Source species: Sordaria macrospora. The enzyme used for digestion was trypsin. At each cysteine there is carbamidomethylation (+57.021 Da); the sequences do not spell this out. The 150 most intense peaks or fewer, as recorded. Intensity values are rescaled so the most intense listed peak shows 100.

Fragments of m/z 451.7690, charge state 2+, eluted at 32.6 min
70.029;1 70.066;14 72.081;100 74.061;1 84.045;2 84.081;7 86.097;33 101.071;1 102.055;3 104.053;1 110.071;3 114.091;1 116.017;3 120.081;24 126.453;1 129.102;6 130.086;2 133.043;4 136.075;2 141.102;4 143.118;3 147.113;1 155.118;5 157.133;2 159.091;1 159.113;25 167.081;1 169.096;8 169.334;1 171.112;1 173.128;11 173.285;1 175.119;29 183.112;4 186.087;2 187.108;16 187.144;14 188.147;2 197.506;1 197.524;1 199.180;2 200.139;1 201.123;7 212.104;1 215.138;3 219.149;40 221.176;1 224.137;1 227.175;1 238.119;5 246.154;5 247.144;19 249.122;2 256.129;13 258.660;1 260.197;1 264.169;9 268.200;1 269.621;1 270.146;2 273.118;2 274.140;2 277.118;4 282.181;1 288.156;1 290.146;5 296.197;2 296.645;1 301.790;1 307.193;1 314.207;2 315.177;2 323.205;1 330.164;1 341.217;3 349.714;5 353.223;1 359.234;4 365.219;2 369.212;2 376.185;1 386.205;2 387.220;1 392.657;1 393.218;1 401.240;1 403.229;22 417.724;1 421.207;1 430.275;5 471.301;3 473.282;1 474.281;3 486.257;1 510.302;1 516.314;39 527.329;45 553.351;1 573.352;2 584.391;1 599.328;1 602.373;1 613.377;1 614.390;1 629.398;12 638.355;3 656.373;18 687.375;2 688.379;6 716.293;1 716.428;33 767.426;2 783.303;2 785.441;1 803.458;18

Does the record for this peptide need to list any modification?
No, none to report.

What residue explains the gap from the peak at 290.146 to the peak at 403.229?
The spacing of 113.083 matches leucine or isoleucine (L/I), whose residue mass is 113.084.

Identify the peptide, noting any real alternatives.
VSSLIIDR
Reliability: high
Alternatives: n/a

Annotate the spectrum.
72.081 -> V immonium, 86.097 -> L/I immonium, 159.113 -> a2, 169.096 -> b2-H2O, 173.128 -> internal SL-CO, 175.119 -> y1, 183.112 -> internal SL-H2O, 187.108 -> b2, 199.180 -> internal LI-CO, 201.123 -> internal SL, 227.175 -> internal LI, 256.129 -> b3-H2O, 258.660 -> y4++, 270.146 -> internal SSL-H2O, 273.118 -> y2-NH3, 274.140 -> b3, 288.156 -> internal SSL, 290.146 -> y2, 296.197 -> internal SLI-H2O, 314.207 -> internal SLI, 349.714 -> y6-H2O++, 369.212 -> b4-H2O, 386.205 -> y3-NH3, 387.220 -> b4, 401.240 -> internal SSLI, 403.229 -> y3, 516.314 -> y4, 629.398 -> y5, 716.428 -> y6, 803.458 -> y7

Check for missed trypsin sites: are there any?
Missed cleavages: none.